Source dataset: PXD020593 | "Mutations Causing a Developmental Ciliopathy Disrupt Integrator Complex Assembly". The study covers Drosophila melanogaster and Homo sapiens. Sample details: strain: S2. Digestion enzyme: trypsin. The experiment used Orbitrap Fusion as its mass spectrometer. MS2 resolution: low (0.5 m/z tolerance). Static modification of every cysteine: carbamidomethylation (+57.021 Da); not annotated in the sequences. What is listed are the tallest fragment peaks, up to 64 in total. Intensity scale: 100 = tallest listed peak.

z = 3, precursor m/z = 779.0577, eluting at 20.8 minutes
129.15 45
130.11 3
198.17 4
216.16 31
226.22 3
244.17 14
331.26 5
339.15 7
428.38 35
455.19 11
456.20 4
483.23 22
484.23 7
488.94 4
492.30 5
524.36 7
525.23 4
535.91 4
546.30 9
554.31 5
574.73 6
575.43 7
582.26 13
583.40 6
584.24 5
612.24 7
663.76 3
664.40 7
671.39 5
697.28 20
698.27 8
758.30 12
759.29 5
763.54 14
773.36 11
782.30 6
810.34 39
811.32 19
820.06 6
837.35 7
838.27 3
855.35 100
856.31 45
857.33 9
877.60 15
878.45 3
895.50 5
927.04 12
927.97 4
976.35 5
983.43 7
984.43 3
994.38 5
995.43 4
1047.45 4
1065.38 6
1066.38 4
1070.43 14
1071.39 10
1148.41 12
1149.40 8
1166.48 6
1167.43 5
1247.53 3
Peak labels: 244.17 y2; 546.30 y5; 758.30 y7; 855.35 y8; 428.38 y8++; 983.43 y9; 492.30 y9++; 1070.43 y10; 535.91 y10++; 671.39 y13++; 763.54 y15++; 820.06 y16++; 877.60 y17++; 927.04 y18++; 483.23 b4; 582.26 b5; 697.28 b6; 810.34 b7; 994.38 b9; 1065.38 b10; 1166.48 b11; 895.50 b17++; 129.15 y1-H2O; 226.22 y2-H2O; 837.35 y8-H2O; 976.35 b9-H2O; 1047.45 b10-H2O; 574.73 b11-H2O++; 455.19 a4; 554.31 a5; 773.36 parent-H2O+++; 484.23 b4 isotope; 583.40 b5 isotope; 698.27 b6 isotope; 759.29 y7 isotope; 811.32 b7 isotope; 838.27 y8-H2O isotope; 856.31 y8 isotope; 984.43 y9 isotope; 1066.38 b10 isotope; 1071.39 y10 isotope; 1167.43 b11 isotope
Candidate sequences:
1. [Gln->pyro-Glu]-QAYHVDLPSATVSKPPDSQSPK | almost certain
Modified residues: cyclisation to pyroglutamate on the N-terminus | Precursor mass error: +0.9 ppm | Explained intensity: 80% | Cleavages seen: 13 of 21 | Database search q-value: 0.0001 | From protein: LD41464p (Dmel\CG17002, Q7JQT8) | Protein's organism: Drosophila melanogaster | Observed mass: 2334.151 Da